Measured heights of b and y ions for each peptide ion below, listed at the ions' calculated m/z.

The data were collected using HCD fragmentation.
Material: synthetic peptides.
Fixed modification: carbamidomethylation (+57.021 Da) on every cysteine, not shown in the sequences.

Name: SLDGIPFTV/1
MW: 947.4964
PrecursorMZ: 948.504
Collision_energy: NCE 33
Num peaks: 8
118.09 2 y1+
201.12 55 b2+
219.13 45 y2+
316.15 13 b3+
366.20 21 y3+
373.17 48 b4+
463.26 100 y4+
486.26 6 b5+

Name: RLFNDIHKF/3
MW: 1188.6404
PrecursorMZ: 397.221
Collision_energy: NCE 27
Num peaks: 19
166.09 21 y1+
216.12 10 y3++
266.16 27 b4++
270.19 41 b2+
272.67 28 y4++
294.18 25 y2+
323.67 2 b5++
330.18 5 y5++
417.26 40 b3+
431.24 55 y3+
448.74 4 b7++
512.79 8 b8++
531.30 26 b4+
544.32 9 y4+
646.33 100 b5+
659.35 10 y5+
759.41 12 b6+
773.39 4 y6+
896.47 2 b7+

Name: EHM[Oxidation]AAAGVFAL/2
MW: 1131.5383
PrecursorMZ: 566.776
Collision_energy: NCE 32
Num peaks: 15
132.10 21 y1+
203.14 37 y2+
267.11 4 b2+
342.64 5 b7++
350.21 5 y3+
392.18 12 b8++
414.14 7 b3+
465.71 3 b9++
485.18 7 b4+
556.22 13 b5+
627.26 14 b6+
684.28 48 b7+
783.35 100 b8+
930.41 19 b9+
1001.45 5 b10+

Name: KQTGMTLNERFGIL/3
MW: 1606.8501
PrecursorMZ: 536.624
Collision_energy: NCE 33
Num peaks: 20
132.10 100 y1+
245.19 10 y2+
257.16 10 b2+
324.16 3 b6++
358.21 8 b3+
415.23 10 b4+
424.73 1 y7++
546.27 21 b5+
580.30 10 b10++
605.38 13 y5+
647.32 38 b6+
653.83 3 b11++
682.34 49 b12++
734.42 20 y6+
738.89 28 b13++
760.40 7 b7+
848.46 58 y7+
961.55 5 y8+
1062.59 2 y9+
1193.63 3 y10+

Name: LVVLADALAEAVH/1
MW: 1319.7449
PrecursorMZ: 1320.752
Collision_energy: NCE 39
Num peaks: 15
156.08 87 y1+
213.16 100 b2+
255.15 17 y2+
312.23 64 b3+
326.18 13 y3+
425.31 11 b4+
455.22 5 y4+
496.35 7 b5+
526.26 7 y5+
611.38 14 b6+
639.35 3 y6+
682.41 14 b7+
710.38 1 y7+
795.50 3 b8+
866.53 1 b9+

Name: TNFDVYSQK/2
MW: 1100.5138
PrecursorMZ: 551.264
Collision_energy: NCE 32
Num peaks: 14
147.11 26 y1+
216.10 100 b2+
263.14 3 y4++
275.17 22 y2+
362.20 48 y3+
363.17 6 b3+
443.72 2 y7++
478.19 5 b4+
525.27 61 y4+
577.26 2 b5+
624.34 50 y5+
739.36 55 y6+
886.43 76 y7+
1000.47 8 y8+

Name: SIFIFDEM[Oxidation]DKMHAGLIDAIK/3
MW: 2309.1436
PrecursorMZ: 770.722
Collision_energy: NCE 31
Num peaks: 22
147.11 26 y1+
201.12 78 b2+
260.20 14 y2+
331.23 25 y3+
348.19 90 b3+
446.26 17 y4+
461.28 10 b4+
469.28 3 y9++
559.34 5 y5+
598.84 3 y11++
656.36 3 y12++
729.45 18 y7+
729.88 3 y13++
794.40 16 y14++
800.49 18 y8+
851.91 31 y15++
852.41 35 b7+
925.44 100 y16++
937.55 15 y9+
981.99 29 y17++
1055.52 40 y18++
1068.59 11 y10+

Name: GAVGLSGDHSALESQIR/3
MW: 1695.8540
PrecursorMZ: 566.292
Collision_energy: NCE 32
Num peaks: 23
129.07 4 b2+
175.12 4 y1+
228.13 7 b3+
285.16 5 b4+
288.20 2 y2+
398.24 1 b5+
416.26 1 y3+
503.29 11 y4+
520.78 13 y9++
578.29 3 y10++
597.79 3 b13++
606.80 9 y11++
632.34 11 y5+
641.31 10 b14++
650.32 45 y12++
706.86 17 y13++
735.37 100 y14++
745.42 10 y6+
784.90 14 y15++
816.46 12 y7+
903.49 16 y8+
1040.55 3 y9+
1212.60 1 y11+

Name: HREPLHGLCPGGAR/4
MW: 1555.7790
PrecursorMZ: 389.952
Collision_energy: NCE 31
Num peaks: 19
175.12 12 y1+
212.11 3 b3++
229.13 24 y5++
246.16 2 y2+
257.47 5 b6+++
276.48 3 b7+++
294.17 3 b2+
303.18 24 y3+
360.20 42 y4+
385.71 24 b6++
414.22 100 b7++
423.21 7 b3+
457.25 72 y5+
470.76 25 b8++
550.77 10 b9++
617.28 3 y6+
633.35 18 b5+
770.41 2 b6+
827.43 3 b7+

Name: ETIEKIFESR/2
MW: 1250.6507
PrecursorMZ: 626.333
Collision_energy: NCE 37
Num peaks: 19
175.12 18 y1+
231.10 29 b2+
262.15 61 y2+
326.18 20 y5++
344.18 7 b3+
390.22 10 y6++
391.19 14 y3+
454.75 3 y7++
473.22 3 b4+
511.29 6 y8++
538.26 77 y4+
561.81 5 y9++
601.32 2 b5+
651.35 100 y5+
714.40 4 b6+
779.44 77 y6+
908.48 89 y7+
1021.57 26 y8+
1122.62 2 y9+